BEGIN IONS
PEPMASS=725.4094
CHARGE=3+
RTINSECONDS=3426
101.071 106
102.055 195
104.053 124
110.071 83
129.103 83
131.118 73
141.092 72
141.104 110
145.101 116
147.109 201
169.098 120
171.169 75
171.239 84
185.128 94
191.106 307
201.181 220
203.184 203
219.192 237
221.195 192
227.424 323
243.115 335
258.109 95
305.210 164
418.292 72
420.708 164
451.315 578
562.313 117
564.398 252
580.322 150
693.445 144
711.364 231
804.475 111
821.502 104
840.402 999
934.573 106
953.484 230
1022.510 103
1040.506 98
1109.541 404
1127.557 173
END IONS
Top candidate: [iTRAQ8plex]-TSSMEISSILQELK[iTRAQ8plex] [99%]
Error: -2.8 ppm
Matched intensity: 59%
Taxon: Capra hircus
Measured neutral mass: 2173.206 Da
What each peak is:
840.402: b_5
451.315: y_1
1109.541: b_8-H2O
564.398: y_2
711.364: b_4
953.484: b_6
102.055: immonium E
1127.557: b_8
305.210: intact tag
580.322: b_3
693.445: y_3
104.053: immonium M
562.313: b_3-H2O
804.475: y_4-NH3
934.573: y_5
101.071: immonium Q
821.502: y_4
1022.510: b_7-H2O
1040.506: b_7
258.109: internal QE

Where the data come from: Organism(s): Capra hircus. Experimental condition: strain: Anhui white goat; material: ovary; itraq mix: prepubertal and pubertal ovaries. Peptides were generated by digestion with trypsin. The peptides were measured on Q Exactive HF.